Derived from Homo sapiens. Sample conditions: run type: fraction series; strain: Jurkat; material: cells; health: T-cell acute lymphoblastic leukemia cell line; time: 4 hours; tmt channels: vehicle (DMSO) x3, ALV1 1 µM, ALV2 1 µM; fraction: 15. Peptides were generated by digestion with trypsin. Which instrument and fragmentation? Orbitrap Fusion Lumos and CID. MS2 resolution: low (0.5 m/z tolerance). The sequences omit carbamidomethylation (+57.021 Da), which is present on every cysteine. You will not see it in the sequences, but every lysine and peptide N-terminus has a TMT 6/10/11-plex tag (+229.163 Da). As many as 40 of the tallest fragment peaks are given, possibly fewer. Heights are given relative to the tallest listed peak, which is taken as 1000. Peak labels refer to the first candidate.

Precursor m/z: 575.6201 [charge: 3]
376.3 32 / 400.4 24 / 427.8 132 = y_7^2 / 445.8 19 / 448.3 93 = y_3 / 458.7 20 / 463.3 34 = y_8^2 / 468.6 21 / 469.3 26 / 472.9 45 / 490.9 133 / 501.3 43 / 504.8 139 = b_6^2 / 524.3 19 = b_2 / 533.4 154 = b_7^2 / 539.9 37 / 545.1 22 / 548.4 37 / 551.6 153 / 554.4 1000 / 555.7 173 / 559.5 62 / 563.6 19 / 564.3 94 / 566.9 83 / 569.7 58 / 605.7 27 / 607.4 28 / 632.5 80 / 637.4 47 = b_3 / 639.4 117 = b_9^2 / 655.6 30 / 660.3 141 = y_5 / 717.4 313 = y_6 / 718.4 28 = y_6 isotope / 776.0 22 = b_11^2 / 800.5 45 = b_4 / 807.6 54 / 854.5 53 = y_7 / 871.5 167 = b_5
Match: FM(ox)LYAHGPDLCR
Chance of being right: 0.99
Formula: C74[13C]4H118N19[15N]O20S2
Error: +0.4 ppm
Intensity explained: 39%
Bond coverage: 8 of 11
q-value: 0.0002
Protein: Ribonuclease 3 (DROSHA, Q9NRR4)
Neutral mass: 1723.838 Da
Residues whose order the peaks leave open: F1-M2, P8-D9, L10-C11